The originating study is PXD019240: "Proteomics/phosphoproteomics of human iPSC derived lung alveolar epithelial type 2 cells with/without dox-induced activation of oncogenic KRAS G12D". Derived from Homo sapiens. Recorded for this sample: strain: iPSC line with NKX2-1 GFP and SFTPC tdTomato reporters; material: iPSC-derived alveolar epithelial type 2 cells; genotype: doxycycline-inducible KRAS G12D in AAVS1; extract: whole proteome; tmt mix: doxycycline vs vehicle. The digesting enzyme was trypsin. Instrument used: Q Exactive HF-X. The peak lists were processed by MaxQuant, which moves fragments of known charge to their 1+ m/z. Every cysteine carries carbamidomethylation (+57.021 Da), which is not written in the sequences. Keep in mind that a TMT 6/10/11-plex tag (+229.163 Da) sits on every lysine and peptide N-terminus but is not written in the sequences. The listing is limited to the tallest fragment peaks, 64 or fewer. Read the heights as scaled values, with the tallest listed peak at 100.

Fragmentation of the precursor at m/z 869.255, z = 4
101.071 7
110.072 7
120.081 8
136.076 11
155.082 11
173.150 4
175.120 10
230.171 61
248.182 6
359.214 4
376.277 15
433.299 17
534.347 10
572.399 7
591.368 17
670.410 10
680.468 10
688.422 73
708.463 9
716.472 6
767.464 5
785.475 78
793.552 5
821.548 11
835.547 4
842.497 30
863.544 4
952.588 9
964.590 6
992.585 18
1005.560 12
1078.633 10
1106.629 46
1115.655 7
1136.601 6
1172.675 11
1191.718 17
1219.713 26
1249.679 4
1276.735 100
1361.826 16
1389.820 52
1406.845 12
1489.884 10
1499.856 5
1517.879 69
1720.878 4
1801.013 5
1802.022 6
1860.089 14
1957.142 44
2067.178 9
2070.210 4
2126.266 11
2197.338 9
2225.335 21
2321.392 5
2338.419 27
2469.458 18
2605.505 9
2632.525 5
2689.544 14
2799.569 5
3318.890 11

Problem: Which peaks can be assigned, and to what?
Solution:
101.071: imm Q
120.081: imm F
136.076: imm Y
155.082: internal-GP
230.171: tag ion
359.214: b(1)+
376.277: y(1)+
433.299: y(2)+
534.347: y(3)+
591.368: y(4)+
670.410: y(5)-H2O+
688.422: y(5)+
708.463: internal-PPKGV
716.472: b(2)+
767.464: y(6)-H2O+
785.475: y(6)+
821.548: internal-PPKGVL
835.547: a(3)+
842.497: y(7)+
863.544: b(3)+
964.590: a(4)+
992.585: b(4)+
1005.560: y(8)+
1078.633: a(5)+
1106.629: b(5)+
1136.601: y(9)+
1191.718: a(6)+
1219.713: b(6)+
1249.679: y(10)+
1276.735: b(7)+
1361.826: a(8)+
1389.820: b(8)+
1489.884: a(9)+
1499.856: b(9)-H2O+
1517.879: b(9)+
1860.089: y(14)+
1957.142: y(15)+
2067.178: y(16)-H2O+
2126.266: b(13)+
2197.338: a(14)+
2225.335: b(14)+
2321.392: b(15)-NH3+
2338.419: b(15)+
2469.458: b(16)+
2632.525: b(17)+
2689.544: b(18)+

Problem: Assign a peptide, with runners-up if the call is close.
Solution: EKFENLGIQPPKGVLMYGPPGTGK (very strong)

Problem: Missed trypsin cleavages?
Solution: 2 altogether: after K2 and K12.

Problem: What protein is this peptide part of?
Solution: 26S proteasome regulatory subunit 6A (PSMC3, P17980), residues 210 to 233.